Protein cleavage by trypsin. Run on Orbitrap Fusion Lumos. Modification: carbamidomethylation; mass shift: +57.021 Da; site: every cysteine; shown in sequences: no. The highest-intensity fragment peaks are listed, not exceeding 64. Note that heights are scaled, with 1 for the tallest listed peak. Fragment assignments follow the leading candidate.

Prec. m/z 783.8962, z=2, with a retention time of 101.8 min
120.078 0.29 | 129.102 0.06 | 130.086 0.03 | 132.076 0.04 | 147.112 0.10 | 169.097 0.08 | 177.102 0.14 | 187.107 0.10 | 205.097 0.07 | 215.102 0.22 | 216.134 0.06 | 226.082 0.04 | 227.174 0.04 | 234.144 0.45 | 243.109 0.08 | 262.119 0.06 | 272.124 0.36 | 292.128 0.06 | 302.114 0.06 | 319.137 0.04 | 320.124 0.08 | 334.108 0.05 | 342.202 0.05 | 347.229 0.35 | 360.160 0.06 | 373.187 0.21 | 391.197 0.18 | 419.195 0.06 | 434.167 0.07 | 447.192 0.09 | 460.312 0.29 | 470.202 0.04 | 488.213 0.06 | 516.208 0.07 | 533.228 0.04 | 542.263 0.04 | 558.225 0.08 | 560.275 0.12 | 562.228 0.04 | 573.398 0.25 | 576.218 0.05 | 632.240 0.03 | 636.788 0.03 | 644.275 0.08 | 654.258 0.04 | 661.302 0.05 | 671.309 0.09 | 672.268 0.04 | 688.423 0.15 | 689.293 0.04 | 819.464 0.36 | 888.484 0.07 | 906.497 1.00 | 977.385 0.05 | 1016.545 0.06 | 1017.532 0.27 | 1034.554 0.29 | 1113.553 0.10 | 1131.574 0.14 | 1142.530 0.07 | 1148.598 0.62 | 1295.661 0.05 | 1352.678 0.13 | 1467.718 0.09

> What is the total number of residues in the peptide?
It has 14 residues.

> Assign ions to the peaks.
y1 147.112; y2 234.144; y3 347.229; y4 460.312; y5 573.398; y6 688.423; y7 819.464; y8 906.497; y9 1034.554; y10 1148.598; y11 1295.661; y12 1352.678; y13 1467.718; b2 215.102; b3 272.124; b4 419.195; b5 533.228; b6 661.302; y1-H2O 129.102; y1-NH3 130.086; y2-H2O 216.134; y8-H2O 888.484; y9-H2O 1016.545; y9-NH3 1017.532; y10-NH3 1131.574; b5-NH3 516.208; b6-NH3 644.275; a2 187.107; a4 391.197; GF-CO internal 177.102; GF internal 205.097; LL internal 227.174; NQ internal 243.109; FN internal 262.119; GFN internal 319.137; DGF internal 320.124; SMD internal 334.108; DLL internal 342.202; MDL internal 360.160; DGFN internal 434.167; SMDL internal 447.192; immonium F 120.078

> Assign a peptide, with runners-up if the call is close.
* VDGFNQSMDLLLSK	near certain, 99%

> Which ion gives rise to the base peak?
At m/z 906.497: y8, corresponding to the last 8 residues (SMDLLLSK), charge 1+.

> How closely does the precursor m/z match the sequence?
Expected m/z 783.8952; deviation +1.2 ppm.